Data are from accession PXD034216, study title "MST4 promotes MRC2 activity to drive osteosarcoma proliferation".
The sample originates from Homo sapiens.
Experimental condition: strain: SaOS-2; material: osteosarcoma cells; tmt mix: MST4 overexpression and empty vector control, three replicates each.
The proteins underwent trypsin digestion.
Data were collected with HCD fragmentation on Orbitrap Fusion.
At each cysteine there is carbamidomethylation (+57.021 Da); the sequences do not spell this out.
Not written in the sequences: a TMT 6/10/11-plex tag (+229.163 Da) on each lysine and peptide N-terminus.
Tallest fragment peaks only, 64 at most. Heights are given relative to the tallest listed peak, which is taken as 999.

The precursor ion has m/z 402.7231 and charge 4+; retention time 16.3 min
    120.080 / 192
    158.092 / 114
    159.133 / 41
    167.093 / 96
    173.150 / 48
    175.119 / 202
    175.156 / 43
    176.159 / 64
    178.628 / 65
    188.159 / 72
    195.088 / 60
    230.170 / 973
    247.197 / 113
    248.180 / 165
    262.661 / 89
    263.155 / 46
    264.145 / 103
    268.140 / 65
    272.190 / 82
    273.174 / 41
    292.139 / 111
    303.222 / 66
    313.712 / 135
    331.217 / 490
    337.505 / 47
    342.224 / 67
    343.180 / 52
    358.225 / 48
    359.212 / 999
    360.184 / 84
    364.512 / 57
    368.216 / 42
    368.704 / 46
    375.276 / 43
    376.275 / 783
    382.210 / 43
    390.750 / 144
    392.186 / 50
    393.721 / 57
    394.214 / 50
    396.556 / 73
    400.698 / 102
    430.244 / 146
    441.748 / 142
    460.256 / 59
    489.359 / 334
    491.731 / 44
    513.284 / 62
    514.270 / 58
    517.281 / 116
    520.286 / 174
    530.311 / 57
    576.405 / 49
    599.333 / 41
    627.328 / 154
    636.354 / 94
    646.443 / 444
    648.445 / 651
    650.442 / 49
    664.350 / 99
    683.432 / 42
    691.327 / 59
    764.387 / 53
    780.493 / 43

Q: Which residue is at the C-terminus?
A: Lysine, written K.

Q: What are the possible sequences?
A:
1. EAM[Oxidation]NHPGHLK: 0.99

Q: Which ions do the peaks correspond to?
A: {"cleaved tag": 230.170, "internal HPG": 292.139, "y3^2+": 313.712, "a1": 331.217, "y4^2+": 342.224, "b1": 359.212, "y1": 376.275, "y5^2+": 390.750, "y2": 489.359, "b7^2+": 491.731, "b3-64": 513.284, "b4-64": 627.328, "b4": 691.327, "b5-64": 764.387, "y5": 780.493}

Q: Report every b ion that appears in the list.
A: b1, b4 and b7.